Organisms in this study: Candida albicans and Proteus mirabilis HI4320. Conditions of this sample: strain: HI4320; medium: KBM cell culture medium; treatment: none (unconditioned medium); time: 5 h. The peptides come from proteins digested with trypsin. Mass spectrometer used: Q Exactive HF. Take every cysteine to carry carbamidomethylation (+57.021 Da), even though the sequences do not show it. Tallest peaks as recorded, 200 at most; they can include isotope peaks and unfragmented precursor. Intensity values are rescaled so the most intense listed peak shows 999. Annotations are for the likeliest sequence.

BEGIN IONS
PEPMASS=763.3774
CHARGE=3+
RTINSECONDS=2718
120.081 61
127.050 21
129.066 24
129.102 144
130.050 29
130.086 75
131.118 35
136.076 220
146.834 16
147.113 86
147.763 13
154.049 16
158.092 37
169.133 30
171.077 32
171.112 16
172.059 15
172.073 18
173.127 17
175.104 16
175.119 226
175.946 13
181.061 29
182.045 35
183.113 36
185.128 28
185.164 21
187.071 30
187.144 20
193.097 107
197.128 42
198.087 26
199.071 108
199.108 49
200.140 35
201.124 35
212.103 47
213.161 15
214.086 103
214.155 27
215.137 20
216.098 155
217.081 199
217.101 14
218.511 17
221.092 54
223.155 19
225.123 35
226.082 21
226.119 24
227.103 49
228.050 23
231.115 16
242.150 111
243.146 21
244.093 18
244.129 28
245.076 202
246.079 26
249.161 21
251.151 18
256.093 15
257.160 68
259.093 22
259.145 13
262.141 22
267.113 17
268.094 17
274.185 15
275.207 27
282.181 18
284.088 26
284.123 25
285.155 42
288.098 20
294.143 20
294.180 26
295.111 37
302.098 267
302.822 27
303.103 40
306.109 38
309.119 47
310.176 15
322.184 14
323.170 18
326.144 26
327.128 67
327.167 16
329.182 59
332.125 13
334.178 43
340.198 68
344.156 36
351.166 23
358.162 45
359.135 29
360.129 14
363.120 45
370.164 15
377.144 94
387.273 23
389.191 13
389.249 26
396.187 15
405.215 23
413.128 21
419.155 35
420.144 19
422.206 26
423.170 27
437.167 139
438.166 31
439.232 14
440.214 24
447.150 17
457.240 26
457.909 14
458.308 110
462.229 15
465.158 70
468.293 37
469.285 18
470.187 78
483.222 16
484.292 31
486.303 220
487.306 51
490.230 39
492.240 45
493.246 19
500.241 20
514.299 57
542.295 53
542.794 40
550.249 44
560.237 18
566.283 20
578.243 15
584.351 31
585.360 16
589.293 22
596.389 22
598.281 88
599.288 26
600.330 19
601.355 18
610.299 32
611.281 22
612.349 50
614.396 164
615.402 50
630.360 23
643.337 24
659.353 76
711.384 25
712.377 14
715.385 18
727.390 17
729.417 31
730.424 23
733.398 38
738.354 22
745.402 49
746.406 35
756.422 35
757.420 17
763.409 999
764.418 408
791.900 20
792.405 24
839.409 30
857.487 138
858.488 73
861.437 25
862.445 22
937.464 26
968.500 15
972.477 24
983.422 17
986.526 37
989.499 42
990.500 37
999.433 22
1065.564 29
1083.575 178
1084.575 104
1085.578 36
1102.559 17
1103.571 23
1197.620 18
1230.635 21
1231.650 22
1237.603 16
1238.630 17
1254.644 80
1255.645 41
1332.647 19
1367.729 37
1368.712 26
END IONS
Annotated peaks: y1 +K at 147.113, y2 +K at 275.207, y3 +N at 389.249, y4 +P at 486.303, y5 +K at 614.396, y6 +D at 729.417, y8 +GA at 857.487, y9 +E at 986.526, y10 +P at 1083.575, y10 2+ at 542.295, y11 +N at 1197.620, y12 +G at 1254.644, y13 +L at 1367.729, b2 +N(deam)E at 245.076, b3 +G at 302.098, b4 +Y at 465.158, b5 +L at 578.243, y1-H2O at 129.102, y1-NH3 at 130.086, y4-H2O at 468.293, y10-H2O at 1065.564, y12-NH3 at 1237.603, b2-NH3 at 228.050, b3-H2O at 284.088, b4-H2O at 447.150, b5-H2O at 560.237, a2 at 217.081, a4 at 437.167, a5 at 550.249, int. GAD at 244.093, int. PEG at 284.123, int. LGN at 285.155, int. QSQ-H2O at 326.144, int. LQS at 329.182, int. GYL at 334.178, int. KPN at 340.198, int. QSQ at 344.156, int. YLQ at 405.215, int. LQSQ at 457.240, int. PEGAD at 470.187, int. PEGADK at 598.281, immonium Y at 136.076, b2 isotope at 246.079, b3 isotope at 303.103, a4 isotope at 438.166, y4 isotope at 487.306, y10 2+ isotope at 542.794, int. PEGADK isotope at 599.288, y5 isotope at 615.402, y6 isotope at 730.424, y8 isotope at 858.488, y10 isotope at 1084.575, y10 2nd isotope at 1085.578, y12 isotope at 1255.645
Peptide candidates:
- N(deam)EGYLQSQLGNPEGADKPNKK [98%]
Modified residues: deamidation on N1; Monoisotopic mass: 2287.1081 Da; Bonds covered: 16 of 20; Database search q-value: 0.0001